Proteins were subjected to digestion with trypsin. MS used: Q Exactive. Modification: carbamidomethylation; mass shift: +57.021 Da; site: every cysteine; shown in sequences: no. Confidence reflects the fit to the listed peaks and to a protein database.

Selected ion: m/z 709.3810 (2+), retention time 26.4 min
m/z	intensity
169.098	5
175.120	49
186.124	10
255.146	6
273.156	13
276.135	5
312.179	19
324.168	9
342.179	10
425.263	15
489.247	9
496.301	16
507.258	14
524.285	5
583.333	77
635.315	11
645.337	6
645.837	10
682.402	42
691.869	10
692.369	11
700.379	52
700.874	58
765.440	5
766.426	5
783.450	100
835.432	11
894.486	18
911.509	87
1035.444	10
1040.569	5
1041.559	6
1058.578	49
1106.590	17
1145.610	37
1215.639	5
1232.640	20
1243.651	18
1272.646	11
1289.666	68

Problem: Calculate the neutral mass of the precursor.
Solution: Applying (m/z − 1.00728) × 2 yields 1416.747 Da.

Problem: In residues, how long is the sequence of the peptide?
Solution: The peptide has 13 residues.

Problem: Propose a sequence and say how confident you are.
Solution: KGSSFQTVSALHR, 99%

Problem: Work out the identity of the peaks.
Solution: y7 at 783.450 | y8 at 911.509 | y5 at 583.333 | y12 at 1289.666 | parent-NH3 2+ at 700.874 | parent-H2O 2+ at 700.379 | y1 at 175.120 | y9 at 1058.578 | y6 at 682.402 | y10 at 1145.610 | y11 at 1232.640 | y2 at 312.179 | y8-NH3 at 894.486 | b12 at 1243.651 | b11 at 1106.590 | y4 at 496.301 | y3 at 425.263 | b5 at 507.258 | b3 at 273.156 | b6 at 635.315 | b8 at 835.432 | y12-NH3 at 1272.646 | b4-H2O at 342.179 | b2 at 186.124 | b5-H2O at 489.247 | y12 2+ at 645.337 | b3-H2O at 255.146 | y9-NH3 at 1041.559 | y7-NH3 at 766.426 | b2-NH3 at 169.098 | int(FQ) at 276.135 | y9-H2O at 1040.569 | y7-H2O at 765.440

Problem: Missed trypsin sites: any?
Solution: Yes: after K1 (1 in all).

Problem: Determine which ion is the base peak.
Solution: The ion y7 gives the peak at m/z 783.450; it corresponds to the last 7 residues (TVSALHR), charge 1+.

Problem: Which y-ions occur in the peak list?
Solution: y1, y2, y3, y4, y5, y6, y7, y8, y9, y10, y11 and y12.